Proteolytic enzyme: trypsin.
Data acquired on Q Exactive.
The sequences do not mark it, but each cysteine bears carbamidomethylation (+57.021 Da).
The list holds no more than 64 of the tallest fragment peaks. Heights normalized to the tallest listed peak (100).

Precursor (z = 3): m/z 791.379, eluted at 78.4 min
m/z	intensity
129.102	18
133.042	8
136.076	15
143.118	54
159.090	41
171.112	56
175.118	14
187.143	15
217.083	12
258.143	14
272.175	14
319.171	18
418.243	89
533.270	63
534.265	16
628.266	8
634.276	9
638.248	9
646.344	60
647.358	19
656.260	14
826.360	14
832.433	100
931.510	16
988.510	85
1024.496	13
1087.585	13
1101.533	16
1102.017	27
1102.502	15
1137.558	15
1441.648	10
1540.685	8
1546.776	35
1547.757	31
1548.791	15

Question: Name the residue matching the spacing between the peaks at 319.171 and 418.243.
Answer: Observed difference: 99.072. Matching residue: valine (V). Residue mass: 99.068.

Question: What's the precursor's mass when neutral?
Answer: 2371.115 Da; that is (m/z − 1.00728) times 3.

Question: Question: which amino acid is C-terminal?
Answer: R, that is, arginine.

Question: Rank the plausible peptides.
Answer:
1. VASEQSSHPTCTVGVWIDVGSR 0.99

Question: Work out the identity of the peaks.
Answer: 133.042 [imm(C(cam))] | 143.118 [a_2] | 159.090 [imm(W)] | 171.112 [b_2] | 175.118 [y_1] | 217.083 [int. SE] | 258.143 [b_3] | 319.171 [y_3] | 418.243 [y_4] | 533.270 [y_5] | 634.276 [b_12-H2O(2+)] | 646.344 [y_6] | 826.360 [b_8] | 832.433 [y_7] | 931.510 [y_8] | 988.510 [y_9] | 1087.585 [y_10] | 1101.533 [y_20(2+)] | 1441.648 [b_14] | 1540.685 [b_15] | 1546.776 [y_14]

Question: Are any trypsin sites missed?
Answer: Zero.

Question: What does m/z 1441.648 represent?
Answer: The ion at m/z 1441.648 is b_14, corresponding to the first 14 residues (VASEQSSHPTCTVG), charge 1+.

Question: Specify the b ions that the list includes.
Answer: b2, b3, b8, b14 and b15.